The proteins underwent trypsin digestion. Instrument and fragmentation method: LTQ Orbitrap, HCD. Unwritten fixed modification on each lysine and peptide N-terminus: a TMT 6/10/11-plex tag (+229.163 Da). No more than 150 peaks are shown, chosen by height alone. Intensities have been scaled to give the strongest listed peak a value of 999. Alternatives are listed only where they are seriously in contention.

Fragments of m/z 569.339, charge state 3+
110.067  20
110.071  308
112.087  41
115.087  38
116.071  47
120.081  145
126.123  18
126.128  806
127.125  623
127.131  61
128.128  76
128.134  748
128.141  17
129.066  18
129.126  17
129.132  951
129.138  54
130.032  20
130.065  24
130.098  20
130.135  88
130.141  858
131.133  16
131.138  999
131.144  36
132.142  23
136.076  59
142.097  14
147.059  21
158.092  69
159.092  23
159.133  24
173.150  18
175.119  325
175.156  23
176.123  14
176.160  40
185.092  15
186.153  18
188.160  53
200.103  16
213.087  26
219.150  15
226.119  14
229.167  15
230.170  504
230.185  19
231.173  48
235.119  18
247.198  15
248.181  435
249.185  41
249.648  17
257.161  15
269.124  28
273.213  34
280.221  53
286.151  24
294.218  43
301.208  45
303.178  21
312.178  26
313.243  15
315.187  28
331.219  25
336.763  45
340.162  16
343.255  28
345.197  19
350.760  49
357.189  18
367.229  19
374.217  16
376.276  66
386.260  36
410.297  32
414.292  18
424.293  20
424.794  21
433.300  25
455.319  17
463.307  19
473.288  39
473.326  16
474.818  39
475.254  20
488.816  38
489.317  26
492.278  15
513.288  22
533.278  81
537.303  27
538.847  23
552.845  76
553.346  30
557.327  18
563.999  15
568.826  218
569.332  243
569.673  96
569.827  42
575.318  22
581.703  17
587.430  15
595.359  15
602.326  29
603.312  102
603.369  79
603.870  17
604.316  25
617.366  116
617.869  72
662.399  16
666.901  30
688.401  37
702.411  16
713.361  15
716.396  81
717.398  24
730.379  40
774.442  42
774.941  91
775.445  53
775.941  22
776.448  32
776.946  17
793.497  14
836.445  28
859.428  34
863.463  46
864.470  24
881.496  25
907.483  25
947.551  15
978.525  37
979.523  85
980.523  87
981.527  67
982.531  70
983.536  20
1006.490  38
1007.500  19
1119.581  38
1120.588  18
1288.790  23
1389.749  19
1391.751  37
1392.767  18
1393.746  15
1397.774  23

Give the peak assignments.
m/z 112.087: immonium R-17
m/z 120.081: immonium F
m/z 126.123: tag reporter
m/z 126.128: tag reporter
m/z 127.125: tag reporter
m/z 127.131: tag reporter
m/z 128.128: tag reporter
m/z 128.134: tag reporter
m/z 128.141: tag reporter
m/z 129.126: tag reporter
m/z 129.132: tag reporter
m/z 129.138: tag reporter
m/z 130.135: tag reporter
m/z 130.141: tag reporter
m/z 131.133: tag reporter
m/z 131.138: tag reporter
m/z 131.144: tag reporter
m/z 132.142: tag reporter isotope
m/z 158.092: y(1)-17
m/z 175.119: y(1)
m/z 176.123: y(1) isotope
m/z 230.170: tag ion
m/z 231.173: tag ion isotope
m/z 286.151: y(2)-17
m/z 294.218: b(1)^2+
m/z 303.178: y(2)
m/z 350.760: b(2)^2+
m/z 357.189: y(3)-17
m/z 374.217: y(3)
m/z 424.293: b(3)^2+
m/z 424.794: b(3)^2+ isotope
m/z 473.288: y(4)
m/z 488.816: b(4)^2+
m/z 489.317: b(4)^2+ isotope
m/z 552.845: b(5)^2+
m/z 553.346: b(5)^2+ isotope
m/z 587.430: b(1)
m/z 602.326: y(5)
m/z 617.366: b(6)^2+
m/z 617.869: b(6)^2+ isotope
m/z 666.901: b(7)^2+
m/z 713.361: y(6)-17
m/z 730.379: y(6)
m/z 859.428: y(7)
m/z 1006.490: y(8)
m/z 1007.500: y(8) isotope
m/z 1119.581: y(9)
m/z 1120.588: y(9) isotope

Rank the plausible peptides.
1. KLFEQEVAQR, probability 0.99

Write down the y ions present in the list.
y1, y2, y3, y4, y5, y6, y7, y8 and y9.

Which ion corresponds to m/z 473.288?
m/z 473.288 represents y(4), namely the last 4 residues (VAQR), charge 1+.

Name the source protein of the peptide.
Histone-lysine N-methyltransferase SETD2 (SETD2, Q9BYW2), residues 2123 to 2132.

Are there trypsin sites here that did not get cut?
1, C-terminal to K1.